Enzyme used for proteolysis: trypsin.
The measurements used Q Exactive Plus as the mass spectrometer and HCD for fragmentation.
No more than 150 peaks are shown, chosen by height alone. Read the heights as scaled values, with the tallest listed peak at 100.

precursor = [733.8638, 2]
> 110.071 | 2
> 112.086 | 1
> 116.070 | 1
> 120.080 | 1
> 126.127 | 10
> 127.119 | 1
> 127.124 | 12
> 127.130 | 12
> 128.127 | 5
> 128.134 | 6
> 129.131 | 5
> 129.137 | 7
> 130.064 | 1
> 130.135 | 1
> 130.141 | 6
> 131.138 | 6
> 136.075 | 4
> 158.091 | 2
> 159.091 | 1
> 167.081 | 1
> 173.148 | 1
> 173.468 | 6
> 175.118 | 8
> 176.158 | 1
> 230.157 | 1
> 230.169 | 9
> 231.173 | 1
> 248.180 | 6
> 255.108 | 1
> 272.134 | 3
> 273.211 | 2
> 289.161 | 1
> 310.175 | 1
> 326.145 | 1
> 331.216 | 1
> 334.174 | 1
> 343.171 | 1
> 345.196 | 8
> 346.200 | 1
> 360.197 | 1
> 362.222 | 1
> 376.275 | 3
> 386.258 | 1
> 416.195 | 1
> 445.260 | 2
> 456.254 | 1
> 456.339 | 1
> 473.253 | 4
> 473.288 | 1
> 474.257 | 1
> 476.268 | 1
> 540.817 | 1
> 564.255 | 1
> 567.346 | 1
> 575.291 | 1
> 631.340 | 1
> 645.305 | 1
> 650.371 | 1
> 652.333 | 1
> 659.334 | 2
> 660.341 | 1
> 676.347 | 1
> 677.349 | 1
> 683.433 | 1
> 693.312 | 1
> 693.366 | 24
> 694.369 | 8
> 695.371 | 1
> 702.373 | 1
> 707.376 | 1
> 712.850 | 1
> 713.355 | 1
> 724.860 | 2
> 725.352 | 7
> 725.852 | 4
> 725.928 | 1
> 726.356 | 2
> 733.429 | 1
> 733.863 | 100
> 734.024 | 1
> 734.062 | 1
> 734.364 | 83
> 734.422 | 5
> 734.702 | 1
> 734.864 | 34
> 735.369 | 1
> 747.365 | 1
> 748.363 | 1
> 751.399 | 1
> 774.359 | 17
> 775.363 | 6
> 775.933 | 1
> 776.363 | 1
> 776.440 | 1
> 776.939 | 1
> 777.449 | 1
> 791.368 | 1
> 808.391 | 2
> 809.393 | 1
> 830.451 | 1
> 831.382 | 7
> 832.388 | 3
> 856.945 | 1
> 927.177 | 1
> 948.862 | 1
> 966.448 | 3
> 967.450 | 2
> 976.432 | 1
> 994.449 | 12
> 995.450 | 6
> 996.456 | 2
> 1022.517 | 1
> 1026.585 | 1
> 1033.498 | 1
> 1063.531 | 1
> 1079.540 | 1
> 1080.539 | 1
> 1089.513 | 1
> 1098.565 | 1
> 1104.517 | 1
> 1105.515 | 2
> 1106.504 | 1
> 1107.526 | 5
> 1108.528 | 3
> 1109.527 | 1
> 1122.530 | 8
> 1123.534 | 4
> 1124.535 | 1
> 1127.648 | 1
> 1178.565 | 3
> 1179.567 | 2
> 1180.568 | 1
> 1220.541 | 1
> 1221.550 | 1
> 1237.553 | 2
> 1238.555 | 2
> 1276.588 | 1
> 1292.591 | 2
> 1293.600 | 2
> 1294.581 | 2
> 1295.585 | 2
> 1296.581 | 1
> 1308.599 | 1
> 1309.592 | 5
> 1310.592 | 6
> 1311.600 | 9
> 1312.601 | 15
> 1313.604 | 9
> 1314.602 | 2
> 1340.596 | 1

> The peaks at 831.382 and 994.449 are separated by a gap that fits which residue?
Gap 163.067: tyrosine (Y), residue mass 163.063.

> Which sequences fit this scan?
(tmt)-DQWDGYLANR (confidence 0.99)

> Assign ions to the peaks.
[(733.863, "parent^2"), (734.364, "parent^2 M+1"), (734.864, "parent^2 M+2"), (693.366, "y6"), (774.359, "b4"), (127.130, "tag reporter"), (127.124, "tag reporter"), (994.449, "b6"), (126.127, "tag reporter"), (230.169, "whole tag"), (694.369, "y6 M+1"), (1122.530, "y9"), (175.118, "y1"), (345.196, "b1"), (831.382, "b5"), (129.137, "tag reporter"), (725.352, "parent-17^2"), (775.363, "b4 M+1"), (131.138, "tag reporter"), (995.450, "b6 M+1"), (130.141, "tag reporter"), (128.134, "tag reporter"), (129.131, "tag reporter"), (1107.526, "b7"), (128.127, "tag reporter"), (1123.534, "y9 M+1"), (725.852, "parent-17^2 M+1"), (136.075, "immonium Y"), (473.253, "b2"), (272.134, "y2-17"), (966.448, "a6"), (1108.528, "b7 M+1"), (1178.565, "b8"), (832.388, "b5 M+1"), (808.391, "y7"), (724.860, "parent-18^2"), (1179.567, "b8 M+1"), (445.260, "a2"), (659.334, "b3"), (996.456, "b6 M+2"), (967.450, "a6 M+1"), (158.091, "y1-17"), (726.356, "parent-17^2 M+2"), (159.091, "immonium W"), (776.363, "b4 M+2"), (343.171, "y3-17"), (360.197, "y3"), (346.200, "b1 M+1"), (112.086, "immonium R-17"), (695.371, "y6 M+2"), (289.161, "y2"), (1124.535, "y9 M+2"), (631.340, "a3"), (1104.517, "y9-18"), (809.393, "y7 M+1"), (456.254, "y4-17"), (1089.513, "b7-18"), (231.173, "whole tag M+1"), (1079.540, "a7"), (735.369, "parent^2 M+3"), (334.174, "int GYL"), (474.257, "b2 M+1"), (1080.539, "a7 M+1"), (127.119, "tag reporter"), (791.368, "y7-17"), (1180.568, "b8 M+2"), (660.341, "b3 M+1"), (976.432, "b6-18"), (1109.527, "b7 M+2"), (130.135, "tag reporter")]